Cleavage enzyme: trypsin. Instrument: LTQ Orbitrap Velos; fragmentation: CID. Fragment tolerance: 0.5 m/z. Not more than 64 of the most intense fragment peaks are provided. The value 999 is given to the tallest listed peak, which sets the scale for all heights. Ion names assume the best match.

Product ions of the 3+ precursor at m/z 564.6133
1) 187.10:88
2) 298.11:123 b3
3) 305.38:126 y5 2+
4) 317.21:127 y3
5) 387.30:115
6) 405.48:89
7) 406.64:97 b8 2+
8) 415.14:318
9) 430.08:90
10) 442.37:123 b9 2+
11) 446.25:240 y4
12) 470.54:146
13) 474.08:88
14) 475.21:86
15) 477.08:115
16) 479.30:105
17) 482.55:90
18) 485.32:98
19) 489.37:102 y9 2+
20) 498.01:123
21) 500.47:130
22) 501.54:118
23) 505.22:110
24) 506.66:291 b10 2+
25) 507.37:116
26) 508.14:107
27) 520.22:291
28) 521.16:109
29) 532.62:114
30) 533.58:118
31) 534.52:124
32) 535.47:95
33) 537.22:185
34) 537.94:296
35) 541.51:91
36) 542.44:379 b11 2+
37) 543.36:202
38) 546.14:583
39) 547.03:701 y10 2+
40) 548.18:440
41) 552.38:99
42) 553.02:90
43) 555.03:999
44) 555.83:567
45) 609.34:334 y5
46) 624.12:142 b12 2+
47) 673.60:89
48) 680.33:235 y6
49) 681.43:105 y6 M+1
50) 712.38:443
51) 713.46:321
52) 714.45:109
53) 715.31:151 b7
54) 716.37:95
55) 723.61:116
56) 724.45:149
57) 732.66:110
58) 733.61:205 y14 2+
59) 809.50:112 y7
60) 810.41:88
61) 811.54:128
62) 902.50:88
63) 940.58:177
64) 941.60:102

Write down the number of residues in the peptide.
Residue count: 16.

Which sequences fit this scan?
IIATSNDPAEAYEAAR
Match confidence: 0.99

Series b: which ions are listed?
b3, b7, b8, b9, b10, b11 and b12.

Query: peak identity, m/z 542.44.
m/z 542.44 is assigned as b11 2+, that is, the first 11 residues (IIATSNDPAEA), charge 2+.

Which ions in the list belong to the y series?
y3, y4, y5, y6, y7, y9, y10 and y14.